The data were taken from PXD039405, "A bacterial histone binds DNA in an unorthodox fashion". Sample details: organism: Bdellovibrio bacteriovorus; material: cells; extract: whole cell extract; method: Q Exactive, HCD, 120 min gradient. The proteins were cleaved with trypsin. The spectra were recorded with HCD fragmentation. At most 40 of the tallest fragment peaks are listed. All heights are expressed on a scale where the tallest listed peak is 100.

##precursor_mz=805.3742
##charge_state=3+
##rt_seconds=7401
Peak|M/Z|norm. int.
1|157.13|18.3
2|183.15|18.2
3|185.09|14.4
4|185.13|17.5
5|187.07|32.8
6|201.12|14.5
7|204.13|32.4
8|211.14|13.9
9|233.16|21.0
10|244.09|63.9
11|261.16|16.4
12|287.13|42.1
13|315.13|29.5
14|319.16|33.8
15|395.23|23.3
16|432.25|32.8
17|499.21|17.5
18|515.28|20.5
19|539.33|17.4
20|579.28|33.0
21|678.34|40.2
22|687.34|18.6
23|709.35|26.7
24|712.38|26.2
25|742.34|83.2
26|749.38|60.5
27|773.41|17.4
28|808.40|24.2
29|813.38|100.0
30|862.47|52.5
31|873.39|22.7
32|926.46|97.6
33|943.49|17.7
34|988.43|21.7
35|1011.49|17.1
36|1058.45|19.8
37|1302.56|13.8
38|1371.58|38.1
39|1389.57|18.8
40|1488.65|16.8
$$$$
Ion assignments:
ion	m/z
y(7)	813.38
y(8)	926.46
y(6)	742.34
b(3)	244.09
y(7)-64	749.38
y(8)-64	862.47
a(4)	287.13
y(6)-64	678.34
b(14)-18	1371.58
y(3)	319.16
y(5)	579.28
y(4)	432.25
b(2)	187.07
y(2)	204.13
b(4)	315.13
b(8)	709.35
internal-PSPI	395.23
y(5)-64	515.28
b(14)	1389.57
internal-PSPIYE	687.34
internal-IA-28	157.13
internal-PI-28	183.15
internal-IA	185.13
b(6)	499.21
b(15)	1488.65
internal-PS	185.09
internal-PI	211.14
Shortlist: {"GEGAPSPIYEGEDSVIAYM[+15.9949]LDGK": "99%"}
Modifications: oxidation on M19 | Chemical formula: C105H160N24O39S | Share of listed intensity explained: 80% | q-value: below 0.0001 | Neutral mass: 2413.101 Da